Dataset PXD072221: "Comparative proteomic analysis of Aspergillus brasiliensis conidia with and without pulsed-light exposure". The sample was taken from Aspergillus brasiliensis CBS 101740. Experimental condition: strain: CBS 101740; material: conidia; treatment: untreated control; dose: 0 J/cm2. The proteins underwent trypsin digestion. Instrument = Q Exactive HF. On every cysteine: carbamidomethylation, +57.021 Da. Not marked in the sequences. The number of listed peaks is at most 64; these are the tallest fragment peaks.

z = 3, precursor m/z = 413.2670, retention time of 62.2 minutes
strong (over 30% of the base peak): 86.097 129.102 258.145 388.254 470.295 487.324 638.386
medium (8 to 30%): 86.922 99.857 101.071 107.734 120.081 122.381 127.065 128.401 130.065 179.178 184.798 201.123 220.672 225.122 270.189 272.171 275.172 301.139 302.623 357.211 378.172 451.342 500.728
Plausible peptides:
#1 DLKIPALVLQK (near certain)
Formula: C58H104N14O15
Explained intensity: 59%
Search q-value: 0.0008
Protein: NADH-ubiquinone oxidoreductase chain 2 (ASPBRDRAFT_79738, A0A1L9U1B7)
Protein positions: 427-437
Protein's organism: Aspergillus brasiliensis
Interpreted peaks: y2 275.172, y3 388.254, y4 487.324, b3 357.211, b4 470.295, b6 638.386, y1-H2O 129.102, y2-NH3 258.145, a2 201.123, L/I immonium 86.097, Q immonium 101.071